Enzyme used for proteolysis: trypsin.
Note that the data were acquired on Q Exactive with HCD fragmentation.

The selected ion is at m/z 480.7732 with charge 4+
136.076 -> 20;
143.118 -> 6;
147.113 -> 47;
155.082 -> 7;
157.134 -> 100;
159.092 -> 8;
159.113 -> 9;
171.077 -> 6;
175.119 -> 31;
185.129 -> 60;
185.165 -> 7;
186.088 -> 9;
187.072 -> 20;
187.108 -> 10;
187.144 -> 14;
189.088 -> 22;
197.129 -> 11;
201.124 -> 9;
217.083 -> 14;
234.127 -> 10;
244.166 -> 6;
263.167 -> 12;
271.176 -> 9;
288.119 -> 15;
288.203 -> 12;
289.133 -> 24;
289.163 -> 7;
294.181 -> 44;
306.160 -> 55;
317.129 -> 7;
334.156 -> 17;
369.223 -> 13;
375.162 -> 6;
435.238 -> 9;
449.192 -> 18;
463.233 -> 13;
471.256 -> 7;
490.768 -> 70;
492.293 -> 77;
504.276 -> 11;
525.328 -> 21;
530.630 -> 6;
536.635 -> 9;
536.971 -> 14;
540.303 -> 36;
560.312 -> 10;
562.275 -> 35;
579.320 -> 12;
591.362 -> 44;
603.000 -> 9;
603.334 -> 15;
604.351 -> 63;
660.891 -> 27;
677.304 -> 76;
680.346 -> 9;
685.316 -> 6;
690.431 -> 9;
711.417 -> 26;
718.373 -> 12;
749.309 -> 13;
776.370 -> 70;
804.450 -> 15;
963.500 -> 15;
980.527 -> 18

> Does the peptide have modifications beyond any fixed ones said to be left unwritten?
None.

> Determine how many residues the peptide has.
Residues: 19.

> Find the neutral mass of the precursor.
Taking the proton mass 1.00728 off the m/z and then multiplying by 4 gives 1919.064 Da.

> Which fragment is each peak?
y1 at 175.119 | y3 at 369.223 | y4 at 525.328 | y4^2 at 263.167 | y9 at 980.527 | y9^2 at 490.768 | y10^2 at 540.303 | y11^2 at 604.351 | y12^2 at 660.891 | y13^2 at 711.417 | y15^2 at 804.450 | y15^3 at 536.635 | y16^3 at 560.312 | y17^3 at 579.320 | y18^3 at 603.000 | b2 at 185.129 | y6-NH3 at 680.346 | y9-NH3 at 963.500 | a2 at 157.134 | int GAG at 186.088 | int GET at 288.119 | y15^3 M+1 at 536.971 | y18^3 M+1 at 603.334

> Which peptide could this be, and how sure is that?
LAGAGETIKVPSVGDRPPR [confident, 99%]

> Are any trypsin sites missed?
The sequence shows 1: after K9.